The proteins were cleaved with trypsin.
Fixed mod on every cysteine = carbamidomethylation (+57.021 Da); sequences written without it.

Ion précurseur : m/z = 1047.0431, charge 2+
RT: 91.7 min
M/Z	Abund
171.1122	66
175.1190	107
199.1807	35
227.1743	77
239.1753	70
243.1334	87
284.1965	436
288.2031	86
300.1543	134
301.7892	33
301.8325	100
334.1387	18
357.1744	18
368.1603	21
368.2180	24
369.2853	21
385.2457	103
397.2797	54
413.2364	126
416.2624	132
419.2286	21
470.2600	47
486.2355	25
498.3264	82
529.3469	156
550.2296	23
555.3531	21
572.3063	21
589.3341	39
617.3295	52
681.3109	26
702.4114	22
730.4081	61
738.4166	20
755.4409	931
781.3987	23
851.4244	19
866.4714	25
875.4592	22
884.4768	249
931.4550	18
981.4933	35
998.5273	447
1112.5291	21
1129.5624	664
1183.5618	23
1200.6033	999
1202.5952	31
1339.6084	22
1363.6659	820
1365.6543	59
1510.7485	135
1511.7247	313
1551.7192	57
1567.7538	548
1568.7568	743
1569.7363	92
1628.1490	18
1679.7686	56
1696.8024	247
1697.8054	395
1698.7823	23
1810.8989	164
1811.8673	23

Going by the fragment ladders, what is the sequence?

At charge 2+, a precursor m/z of 1047.0431 gives a neutral mass of 2092.072 Da.

y ladder, starting at 19.018 for water plus a proton, read from the C-terminus:
y1 175.1190: +156.1012 = R
y2 288.2031: +113.0841 = L/I
y3 416.2624: +128.0593 = Q
y4 529.3469: +113.0845 = L/I
y6 755.4409: +226.0940 = a gap consistent with E + P
y7 884.4768: +129.0359 = E
y8 998.5273: +114.0505 = N
y9 1129.5624: +131.0351 = M
y10 1200.6033: +71.0409 = A
y11 1363.6659: +163.0626 = Y
y12 1510.7485: +147.0826 = F
y13 1567.7538: +57.0053 = G
y14 1696.8024: +129.0486 = E
Final y -> MH+: 396.28 = an unresolved gap

Series: b; read from: N-terminus; start: a proton (1.007):
b2 171.1122: +170.1049 = a gap consistent with A + V, or G + L/I
b3 284.1965: +113.0843 = L/I
b4 397.2797: +113.0832 = L/I
b 730.4081: +333.1284 = a gap consistent with F + W, or M(+15.99) + W

Putting the steps together: [170.1049]LLEGFYAMNE[226.0940]LQLR. This is not a full sequence. Any L could be I.

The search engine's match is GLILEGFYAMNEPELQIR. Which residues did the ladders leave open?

170.1049 Da is GL, whose residues add up to 170.106.
226.0940 Da is PE, whose residues add up to 226.095.
Calculated mass 2092.066 Da; observed 2092.072 Da.

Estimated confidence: very high
Peak identities: 171.1122 [b_2] | 175.1190 [y_1] | 199.1807 [internal LI-28] | 227.1743 [internal LI] | 243.1334 [internal LE] | 284.1965 [b_3] | 288.2031 [y_2] | 300.1543 [internal LEG] | 334.1387 [internal EGF] | 368.1603 [internal GFY] | 369.2853 [a_4] | 397.2797 [b_4] | 413.2364 [internal ILEG] | 416.2624 [y_3] | 529.3469 [y_4] | 730.4081 [b_7] | 738.4166 [y_6-17] | 755.4409 [y_6] | 866.4714 [y_7-18] | 875.4592 [b_8-18] | 884.4768 [y_7] | 981.4933 [y_8-17] | 998.5273 [y_8] | 1112.5291 [y_9-17] | 1129.5624 [y_9] | 1183.5618 [y_10-17] | 1200.6033 [y_10] | 1363.6659 [y_11] | 1510.7485 [y_12] | 1567.7538 [y_13] | 1568.7568 [y_13 iso1] | 1679.7686 [y_14-17] | 1696.8024 [y_14] | 1697.8054 [y_14 iso1]